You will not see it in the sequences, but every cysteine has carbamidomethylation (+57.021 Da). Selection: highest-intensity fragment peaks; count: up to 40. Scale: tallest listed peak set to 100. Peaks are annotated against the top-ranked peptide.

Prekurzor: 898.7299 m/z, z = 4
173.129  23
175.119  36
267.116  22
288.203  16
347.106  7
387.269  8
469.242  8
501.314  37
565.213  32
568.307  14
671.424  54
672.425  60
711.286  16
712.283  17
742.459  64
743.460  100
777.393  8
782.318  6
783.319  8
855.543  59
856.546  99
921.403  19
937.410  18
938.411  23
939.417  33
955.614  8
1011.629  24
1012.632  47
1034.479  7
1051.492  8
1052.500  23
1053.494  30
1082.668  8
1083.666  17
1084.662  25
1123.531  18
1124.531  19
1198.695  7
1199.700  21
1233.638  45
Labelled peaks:
743.460 → y7+i
856.546 → y8+i
742.459 → y7
672.425 → y6+i
855.543 → y8
671.424 → y6
501.314 → y4
175.119 → y1
1084.662 → y11
173.129 → a2
288.203 → y2
568.307 → b6-H2O
387.269 → y3
469.242 → b5-H2O
Shortlist:
1. TVTNAVVTVPAYFNDSQRQATKDAGTIAGLNVLR picked at isotope +1 | 55%
2. none of these | 45%
Precursor neutral mass: 3590.890 Da (M+1 peak)

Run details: In terms of species, the sample is from Homo sapiens. Proteins were proteolysed with trypsin. Fragmentation: HCD.